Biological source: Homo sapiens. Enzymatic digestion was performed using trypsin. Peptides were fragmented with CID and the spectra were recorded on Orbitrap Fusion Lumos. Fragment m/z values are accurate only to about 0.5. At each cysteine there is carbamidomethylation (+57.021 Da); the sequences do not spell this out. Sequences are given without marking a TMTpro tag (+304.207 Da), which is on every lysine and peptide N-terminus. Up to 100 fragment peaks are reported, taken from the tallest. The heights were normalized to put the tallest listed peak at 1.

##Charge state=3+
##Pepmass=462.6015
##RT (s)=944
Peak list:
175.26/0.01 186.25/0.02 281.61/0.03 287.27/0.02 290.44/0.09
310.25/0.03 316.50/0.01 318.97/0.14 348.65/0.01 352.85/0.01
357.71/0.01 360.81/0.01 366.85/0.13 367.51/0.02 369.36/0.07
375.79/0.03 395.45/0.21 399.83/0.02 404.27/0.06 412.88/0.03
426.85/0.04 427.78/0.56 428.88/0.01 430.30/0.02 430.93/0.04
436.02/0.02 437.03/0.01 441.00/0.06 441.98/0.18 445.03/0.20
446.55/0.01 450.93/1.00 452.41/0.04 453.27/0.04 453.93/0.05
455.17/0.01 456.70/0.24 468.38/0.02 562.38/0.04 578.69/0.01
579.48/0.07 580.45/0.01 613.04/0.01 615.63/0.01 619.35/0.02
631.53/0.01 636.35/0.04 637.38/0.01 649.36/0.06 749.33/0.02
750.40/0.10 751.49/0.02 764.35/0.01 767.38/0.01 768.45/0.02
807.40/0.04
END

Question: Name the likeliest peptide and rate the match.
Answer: EQSTGQK, probability 95%

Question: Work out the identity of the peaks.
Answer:
y1: 450.93
precursor-H2O^3+: 456.70
b5-H2O^2+: 395.45
y3^2+: 318.97
b4-H2O^2+: 366.85
b4: 750.40
y2^2+: 290.44
y4^2+: 369.36
y2: 579.48
b3: 649.36
y3: 636.35
b5: 807.40
y5^2+: 412.88
b4^2+: 375.79
b4 isotope: 751.49
y2 isotope: 580.45
y3 isotope: 637.38

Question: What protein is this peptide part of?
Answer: Hypoxia up-regulated protein 1 (HYOU1, Q9Y4L1), residues 985 to 991.

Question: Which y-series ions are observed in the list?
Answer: y1, y2, y3, y4 and y5.

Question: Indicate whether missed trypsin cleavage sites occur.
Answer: No missed sites.